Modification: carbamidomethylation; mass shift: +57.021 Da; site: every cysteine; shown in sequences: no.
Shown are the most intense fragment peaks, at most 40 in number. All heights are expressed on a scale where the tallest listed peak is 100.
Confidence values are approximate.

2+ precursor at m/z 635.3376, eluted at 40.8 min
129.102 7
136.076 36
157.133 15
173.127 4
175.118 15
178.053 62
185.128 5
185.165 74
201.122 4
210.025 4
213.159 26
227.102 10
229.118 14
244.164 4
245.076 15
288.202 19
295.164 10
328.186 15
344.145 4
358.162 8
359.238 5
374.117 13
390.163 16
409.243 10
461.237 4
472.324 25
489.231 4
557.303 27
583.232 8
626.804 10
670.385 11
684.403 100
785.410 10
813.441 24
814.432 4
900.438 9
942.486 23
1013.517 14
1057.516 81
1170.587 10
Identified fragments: {"y1": 175.12, "y2": 288.20, "y3": 359.24, "y4": 472.32, "y6": 684.40, "y7": 813.44, "y8": 942.49, "y9": 1057.52, "y10": 1170.59, "b2": 213.16, "b3": 328.19, "a2": 185.17, "int(LA-28)": 157.13, "int(LA)": 185.13, "int(LD-28)": 201.12, "int(EP)": 227.10, "int(LD)": 229.12, "int(DE)": 245.08, "int(LDE)": 358.16, "int(DEE)": 374.12}
Candidates, best first:
- VLDEEPDLALR (99%)
Mods: none; Molecular formula: C55H92N14O20; Calculated mass: 1268.6612 Da; Precursor error: -0.5 ppm; Share of listed intensity explained: 66%; Cleavages seen: 9 of 10; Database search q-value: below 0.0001; From protein: Glutamyl-tRNA synthetase (gltX, A0A9R0NXX6); Location: 396-406
Probably co-isolated: QELDDLPGDLR (2+, m/z 635.82): y5 557.30, y6 670.39, y7 785.41, y8 900.44, y9 1013.52

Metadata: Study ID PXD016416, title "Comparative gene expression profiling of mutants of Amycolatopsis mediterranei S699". Origin (species): Amycolatopsis mediterranei S699. Sample details: material: cells. Digestion was done with trypsin. Instrument: Q Exactive.